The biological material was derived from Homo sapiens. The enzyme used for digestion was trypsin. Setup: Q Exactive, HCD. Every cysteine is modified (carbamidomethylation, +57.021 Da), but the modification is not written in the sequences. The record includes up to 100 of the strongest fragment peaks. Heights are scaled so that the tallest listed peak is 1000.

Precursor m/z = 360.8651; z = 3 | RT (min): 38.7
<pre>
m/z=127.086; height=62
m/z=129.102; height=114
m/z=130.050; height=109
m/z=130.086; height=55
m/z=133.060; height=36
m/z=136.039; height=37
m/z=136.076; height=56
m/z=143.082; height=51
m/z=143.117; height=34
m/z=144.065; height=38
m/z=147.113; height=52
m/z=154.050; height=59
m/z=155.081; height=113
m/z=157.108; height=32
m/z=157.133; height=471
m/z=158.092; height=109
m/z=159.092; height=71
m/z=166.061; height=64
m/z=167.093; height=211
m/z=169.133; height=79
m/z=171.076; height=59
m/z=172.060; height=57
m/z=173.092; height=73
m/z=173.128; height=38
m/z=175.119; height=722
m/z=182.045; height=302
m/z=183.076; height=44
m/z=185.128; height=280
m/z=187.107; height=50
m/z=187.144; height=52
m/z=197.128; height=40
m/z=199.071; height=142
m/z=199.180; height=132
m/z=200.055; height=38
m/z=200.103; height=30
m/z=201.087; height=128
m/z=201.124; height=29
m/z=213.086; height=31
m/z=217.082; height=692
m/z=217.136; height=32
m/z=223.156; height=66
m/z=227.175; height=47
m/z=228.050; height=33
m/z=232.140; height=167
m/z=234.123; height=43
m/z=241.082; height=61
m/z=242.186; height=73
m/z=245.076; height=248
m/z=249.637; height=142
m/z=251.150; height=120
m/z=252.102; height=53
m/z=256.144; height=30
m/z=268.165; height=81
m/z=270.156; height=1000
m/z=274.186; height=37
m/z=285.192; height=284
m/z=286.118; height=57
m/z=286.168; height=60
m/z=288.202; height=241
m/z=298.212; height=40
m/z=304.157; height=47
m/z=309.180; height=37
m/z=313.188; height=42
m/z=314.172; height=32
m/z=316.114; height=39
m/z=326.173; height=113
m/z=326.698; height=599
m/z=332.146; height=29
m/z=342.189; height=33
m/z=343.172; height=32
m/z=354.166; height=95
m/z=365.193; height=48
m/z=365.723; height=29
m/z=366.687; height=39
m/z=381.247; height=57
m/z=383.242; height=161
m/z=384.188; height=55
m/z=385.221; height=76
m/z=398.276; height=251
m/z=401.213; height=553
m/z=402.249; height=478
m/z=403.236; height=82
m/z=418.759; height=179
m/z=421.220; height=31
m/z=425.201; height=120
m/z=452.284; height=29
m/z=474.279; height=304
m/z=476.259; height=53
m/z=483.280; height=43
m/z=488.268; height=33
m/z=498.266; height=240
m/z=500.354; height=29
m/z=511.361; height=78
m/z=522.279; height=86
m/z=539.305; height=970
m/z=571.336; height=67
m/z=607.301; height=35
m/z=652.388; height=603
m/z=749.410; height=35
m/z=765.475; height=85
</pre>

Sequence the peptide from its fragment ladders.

Given a precursor m/z of 360.8651 and a charge of 3+, the neutral mass equals 1079.573 Da.

y series, read from the C-terminus, starting from water plus a proton (19.018):
y1 175.119: +156.101 = R
y2 288.202: +113.083 = L/I
y3 402.249: +114.047 = N
y4 539.305: +137.056 = H
y5 652.388: +113.083 = L/I
y6 765.475: +113.087 = L/I
Final y -> MH+: 315.11 = maybe E + W; order not shown

We read the b series from the N-terminus, starting from a proton (1.007):
b2 245.076: +244.069 = maybe D + E, or M(+15.99) + P; order not shown
b3 316.114: +71.038 = A

What the steps support is [244.069]ALLHNLR; they leave the rest open. L stands for leucine or isoleucine, which have the same mass.

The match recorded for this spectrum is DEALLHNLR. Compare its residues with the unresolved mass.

244.069 = DE (calculated 244.070)
Whole peptide: calculated 1079.572 Da, measured 1079.573.

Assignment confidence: confident
Interpreted peaks: 175.12 is y1; 288.20 is y2; 402.25 is y3; 539.31 is y4; 270.16 is y4 2+; 652.39 is y5; 326.70 is y5 2+; 765.48 is y6; 383.24 is y6 2+; 418.76 is y7 2+; 483.28 is y8 2+; 245.08 is b2; 316.11 is b3; 157.11 is y1-H2O; 158.09 is y1-NH3; 385.22 is y3-NH3; 522.28 is y4-NH3; 474.28 is y8-H2O 2+; 217.08 is a2; 157.13 is int AL-CO; 173.09 is int EA-CO; 183.08 is int EA-H2O; 185.13 is int AL; 199.18 is int LL-CO; 201.09 is int EA; 223.16 is int LH-CO; 227.18 is int LL; 251.15 is int LH; 298.21 is int ALL; 314.17 is int EAL; 365.19 is int LHN